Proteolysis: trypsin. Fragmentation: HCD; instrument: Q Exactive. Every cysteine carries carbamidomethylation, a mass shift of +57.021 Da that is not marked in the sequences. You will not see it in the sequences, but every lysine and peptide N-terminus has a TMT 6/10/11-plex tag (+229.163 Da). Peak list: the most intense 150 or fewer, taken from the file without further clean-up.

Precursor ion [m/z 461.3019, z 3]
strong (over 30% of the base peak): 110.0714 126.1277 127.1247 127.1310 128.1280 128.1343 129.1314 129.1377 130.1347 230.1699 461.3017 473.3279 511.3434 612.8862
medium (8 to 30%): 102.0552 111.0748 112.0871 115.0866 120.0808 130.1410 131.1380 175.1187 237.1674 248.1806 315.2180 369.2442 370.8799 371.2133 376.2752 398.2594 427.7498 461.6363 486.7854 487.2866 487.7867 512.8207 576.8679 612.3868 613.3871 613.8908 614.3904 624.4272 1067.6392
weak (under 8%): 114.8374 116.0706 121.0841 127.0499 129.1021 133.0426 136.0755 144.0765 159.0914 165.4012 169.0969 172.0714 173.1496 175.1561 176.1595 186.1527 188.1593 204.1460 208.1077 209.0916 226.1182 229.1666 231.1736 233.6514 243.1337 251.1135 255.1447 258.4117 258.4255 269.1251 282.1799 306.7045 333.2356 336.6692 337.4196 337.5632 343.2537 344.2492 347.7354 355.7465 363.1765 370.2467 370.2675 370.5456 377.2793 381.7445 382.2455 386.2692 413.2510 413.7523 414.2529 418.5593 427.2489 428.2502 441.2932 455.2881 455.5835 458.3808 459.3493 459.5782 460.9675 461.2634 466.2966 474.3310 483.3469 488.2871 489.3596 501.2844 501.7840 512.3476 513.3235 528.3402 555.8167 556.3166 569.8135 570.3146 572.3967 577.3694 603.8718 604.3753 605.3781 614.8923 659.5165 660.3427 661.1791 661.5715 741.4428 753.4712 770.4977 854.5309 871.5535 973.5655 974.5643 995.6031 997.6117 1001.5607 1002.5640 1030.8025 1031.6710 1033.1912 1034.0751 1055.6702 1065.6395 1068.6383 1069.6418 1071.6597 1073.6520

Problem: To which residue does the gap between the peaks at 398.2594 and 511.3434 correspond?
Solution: The observed gap, 113.0840, agrees with the residue mass of leucine or isoleucine (L/I), 113.0841.

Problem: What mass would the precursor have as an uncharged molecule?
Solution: The m/z less the proton mass (1.00728), all multiplied by 3, is 1380.884 Da.

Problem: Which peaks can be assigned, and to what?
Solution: tag reporter = 129.1377, tag reporter = 130.1347, tag reporter = 128.1343, tag ion = 230.1699, tag reporter = 129.1314, tag reporter = 127.1310, prec³⁺ = 461.3017, tag reporter = 128.1280, tag reporter = 127.1247, tag reporter = 126.1277, y2 = 473.3279, b3 = 511.3434, y1 = 376.2752, tag reporter = 130.1410, prec³⁺ iso1 = 461.6363, tag reporter = 131.1380, b2 = 398.2594, b4 = 624.4272, y2²⁺ = 237.1674, y3²⁺ = 315.2180, immonium E = 102.0552, immonium R-NH3 = 112.0871, b5 = 753.4712, b6²⁺ = 455.2881, y4-NH3 = 741.4428, y2 iso1 = 474.3310, a3 = 483.3469, y3-NH3²⁺ = 306.7045, b3 iso1 = 512.3476, y7²⁺ = 528.3402, y5-NH3 = 854.5309, a2 = 370.2675, y1 iso1 = 377.2793, tag ion iso1 = 231.1736, y5 = 871.5535, y7 = 1055.6702

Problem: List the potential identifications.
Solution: PALLERPK
Certainty: confident
Competing matches: none in contention